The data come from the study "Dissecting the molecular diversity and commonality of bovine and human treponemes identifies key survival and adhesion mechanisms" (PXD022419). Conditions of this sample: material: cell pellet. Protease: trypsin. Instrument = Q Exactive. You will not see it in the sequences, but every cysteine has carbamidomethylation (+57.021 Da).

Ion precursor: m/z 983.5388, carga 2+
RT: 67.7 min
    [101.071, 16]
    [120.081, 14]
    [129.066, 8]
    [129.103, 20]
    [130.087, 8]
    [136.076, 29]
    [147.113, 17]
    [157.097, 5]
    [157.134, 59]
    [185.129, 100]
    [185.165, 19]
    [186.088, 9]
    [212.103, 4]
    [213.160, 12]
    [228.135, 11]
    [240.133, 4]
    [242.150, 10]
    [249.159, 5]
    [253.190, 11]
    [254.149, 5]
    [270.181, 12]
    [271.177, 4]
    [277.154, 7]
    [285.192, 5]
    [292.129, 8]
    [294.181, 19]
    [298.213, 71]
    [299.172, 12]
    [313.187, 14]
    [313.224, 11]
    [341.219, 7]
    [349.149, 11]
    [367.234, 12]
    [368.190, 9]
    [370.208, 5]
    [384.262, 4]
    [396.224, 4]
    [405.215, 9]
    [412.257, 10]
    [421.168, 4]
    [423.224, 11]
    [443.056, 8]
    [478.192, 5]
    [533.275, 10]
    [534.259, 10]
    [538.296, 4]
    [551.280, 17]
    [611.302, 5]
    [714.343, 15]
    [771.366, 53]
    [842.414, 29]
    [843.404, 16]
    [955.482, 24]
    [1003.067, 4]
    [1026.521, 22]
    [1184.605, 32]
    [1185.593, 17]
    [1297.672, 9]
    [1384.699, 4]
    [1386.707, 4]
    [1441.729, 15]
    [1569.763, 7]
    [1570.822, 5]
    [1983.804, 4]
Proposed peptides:
- AIIVGAGSLGTALAGYQEFK | secure, 99%
Precursor error: +3.0 ppm | Share of listed intensity explained: 82% | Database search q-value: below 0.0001 | Order taken from the database: A1-I2, G5-A6, G10-T11
Fragment matches: 147.113 y1, 294.181 y2, 423.224 y3, 551.280 y4, 714.343 y5, 771.366 y6, 842.414 y7, 955.482 y8, 1026.521 y9, 1184.605 y11, 1297.672 y12, 1384.699 y13, 1441.729 y14, 1569.763 y16, 185.129 b2, 298.213 b3, 129.103 y1-H2O, 130.087 y1-NH3, 277.154 y2-NH3, 405.215 y3-H2O, 533.275 y4-H2O, 534.259 y4-NH3, 157.134 a2, 129.066 internal GA, 157.097 internal VG, 185.165 internal IV-CO, 186.088 internal GAG, 213.160 internal IV, 228.135 internal VGA, 242.150 internal LAG, 270.181 internal IVG, 292.129 internal YQ, 313.187 internal ALAG, 341.219 internal IVGA, 349.149 internal GYQ, 421.168 internal YQE, 478.192 internal GYQE, 101.071 imm. Q, 120.081 imm. F, 136.076 imm. Y